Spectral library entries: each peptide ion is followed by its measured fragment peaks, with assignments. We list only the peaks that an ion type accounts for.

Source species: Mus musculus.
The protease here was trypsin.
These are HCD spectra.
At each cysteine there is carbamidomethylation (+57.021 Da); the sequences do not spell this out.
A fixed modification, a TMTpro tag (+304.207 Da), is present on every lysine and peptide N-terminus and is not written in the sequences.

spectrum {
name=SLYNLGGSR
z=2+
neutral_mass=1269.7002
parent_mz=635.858
# Ion m/z | Height | annotation
158.092 | 22.0 | y1-17
175.119 | 64.5 | y1
245.125 | 15.8 | y2-17
302.146 | 23.0 | y3-17
305.215 | 15.8 | cleaved tag
359.167 | 30.5 | y4-17
392.247 | 22.7 | b1
489.278 | 16.8 | y5
505.331 | 39.6 | b2
586.294 | 16.6 | y6-17
626.851 | 51.3 | precursor-18^2
627.345 | 32.4 | precursor-17^2
668.394 | 48.8 | b3
766.386 | 21.5 | y7
782.437 | 100.0 | b4
879.468 | 35.2 | y8
895.519 | 54.4 | b5
952.541 | 22.4 | b6
}
Confidence: 99%